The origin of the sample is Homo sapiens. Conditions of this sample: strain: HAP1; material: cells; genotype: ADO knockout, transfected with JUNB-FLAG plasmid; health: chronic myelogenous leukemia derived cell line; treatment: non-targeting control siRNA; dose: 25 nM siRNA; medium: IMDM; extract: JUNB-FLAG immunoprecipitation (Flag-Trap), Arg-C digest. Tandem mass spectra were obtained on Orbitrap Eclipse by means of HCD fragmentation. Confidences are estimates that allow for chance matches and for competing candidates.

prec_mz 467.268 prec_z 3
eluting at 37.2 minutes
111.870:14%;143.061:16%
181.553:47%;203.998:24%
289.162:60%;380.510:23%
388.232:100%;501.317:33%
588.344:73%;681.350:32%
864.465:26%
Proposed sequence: EPSKSLGISIVGGR, probability 0.90
Chemical formula: C60H106N18O20; Calculated monoisotopic mass: 1398.7831 Da; Matched intensity: 66%; Bonds covered: 4 of 13; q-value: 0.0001; Protein: Multiple PDZ domain protein (MPDZ, O75970); Location: 1157-1170; Neutral mass: 1398.782 Da
Identified fragments: y3 (289.162), y4 (388.232), y5 (501.317), y6 (588.344), b7-H2O (681.350)